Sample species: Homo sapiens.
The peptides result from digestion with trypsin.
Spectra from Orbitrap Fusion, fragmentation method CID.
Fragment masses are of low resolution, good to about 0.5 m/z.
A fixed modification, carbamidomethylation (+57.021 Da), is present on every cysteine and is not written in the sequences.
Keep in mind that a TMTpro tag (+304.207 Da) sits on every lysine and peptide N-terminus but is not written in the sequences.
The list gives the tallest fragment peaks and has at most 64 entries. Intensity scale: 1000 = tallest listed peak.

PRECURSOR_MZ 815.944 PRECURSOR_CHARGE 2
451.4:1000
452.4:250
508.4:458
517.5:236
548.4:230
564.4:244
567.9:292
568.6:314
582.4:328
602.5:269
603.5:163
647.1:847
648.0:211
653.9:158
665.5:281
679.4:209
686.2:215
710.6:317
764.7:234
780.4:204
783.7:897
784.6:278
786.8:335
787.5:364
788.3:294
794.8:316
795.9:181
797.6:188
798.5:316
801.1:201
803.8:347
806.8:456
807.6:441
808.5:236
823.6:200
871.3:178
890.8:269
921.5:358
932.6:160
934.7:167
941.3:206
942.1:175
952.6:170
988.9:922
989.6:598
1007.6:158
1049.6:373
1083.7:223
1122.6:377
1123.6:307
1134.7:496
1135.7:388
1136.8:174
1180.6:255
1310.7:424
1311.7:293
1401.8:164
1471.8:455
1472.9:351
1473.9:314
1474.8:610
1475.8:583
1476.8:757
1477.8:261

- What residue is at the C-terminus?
  K (lysine).

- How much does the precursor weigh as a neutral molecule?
  1629.873 Da [(m/z − 1.00728) × 2].

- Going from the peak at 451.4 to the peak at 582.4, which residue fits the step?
  The spacing of 131.0 matches methionine (M), whose residue mass is 131.0.

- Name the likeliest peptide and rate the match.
  NEMEIQMK
Estimated probability: 0.99

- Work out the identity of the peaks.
  y1 451.4, y2 582.4, y3 710.6, y4 823.6, y5 952.6, y6 1083.7, b2 548.4, b3 679.4, b4 808.5, b5 921.5, b6 1049.6, b7 1180.6, y2-18 564.4, y5-18 934.7, p-18^2 806.8, y1 13C 452.4

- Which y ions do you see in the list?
  y1, y2, y3, y4, y5 and y6.

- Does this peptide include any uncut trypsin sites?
  No, none.

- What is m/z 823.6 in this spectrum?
  Ion y4 is the peak at m/z 823.6: the last 4 residues (IQMK), charge 1+.